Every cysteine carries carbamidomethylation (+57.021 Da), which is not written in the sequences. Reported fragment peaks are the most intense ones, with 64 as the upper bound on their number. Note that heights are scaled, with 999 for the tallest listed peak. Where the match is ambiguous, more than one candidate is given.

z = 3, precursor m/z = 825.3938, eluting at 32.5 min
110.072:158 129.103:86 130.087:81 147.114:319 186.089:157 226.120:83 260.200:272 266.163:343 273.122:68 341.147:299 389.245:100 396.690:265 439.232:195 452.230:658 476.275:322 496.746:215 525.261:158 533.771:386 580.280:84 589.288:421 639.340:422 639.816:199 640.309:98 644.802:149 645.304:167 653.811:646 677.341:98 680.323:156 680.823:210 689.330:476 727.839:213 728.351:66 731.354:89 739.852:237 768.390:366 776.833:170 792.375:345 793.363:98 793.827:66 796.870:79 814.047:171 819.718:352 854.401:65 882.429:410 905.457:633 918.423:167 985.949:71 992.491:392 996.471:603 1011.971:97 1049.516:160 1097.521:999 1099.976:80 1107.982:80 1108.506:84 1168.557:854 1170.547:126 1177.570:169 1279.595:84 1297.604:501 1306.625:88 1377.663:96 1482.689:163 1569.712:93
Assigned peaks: y1 147.114; y2 260.200; y3 389.245; y4 476.275; y5 639.340; y6 768.390; y7 882.429; y8 996.471; y9 1097.521; y10 1168.557; y11 1297.604; y13 1482.689; y14 1569.712; y18(2+) 1011.971; b2 266.163; b4 452.230; b6 677.341; b7 792.375; b7(2+) 396.690; b8 905.457; b9 992.491; b9(2+) 496.746; b10 1049.516; b10(2+) 525.261; b11 1177.570; b11(2+) 589.288; b12 1306.625; b12(2+) 653.811; b13 1377.663; b13(2+) 689.330; b14(2+) 739.852; b15(2+) 796.870; b17(2+) 918.423; b20(2+) 1107.982; y1-18 129.103; y1-17 130.087; y11-18 1279.595; y11-18(2+) 640.309; b11-18(2+) 580.280; b12-18(2+) 644.802; b12-17(2+) 645.304; b13-18(2+) 680.323; b13-17(2+) 680.823; parent-17(3+) 819.718; internal GQ 186.089; internal PQ 226.120; internal SGQ 273.122; internal PQD 341.147; H immonium 110.072
Rank 1: HKGEPQDLSGQEATNNEYSEIK - 99%
Modified residues: none | Formula: C103H160N30O41 | Mass error: +9.6 ppm | Share of listed intensity explained: 87% | Bonds covered: 18 of 21 | Source protein: Sialic acid-binding Ig-like lectin 7 (SIGLEC7, Q9Y286) | Organism: Homo sapiens | Measured neutral mass: 2473.160 Da | Order not fixed by the main ion series: H1-K2, G3-E4, P5-Q6

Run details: Organism(s): Homo sapiens. Spectra were acquired by HCD fragmentation.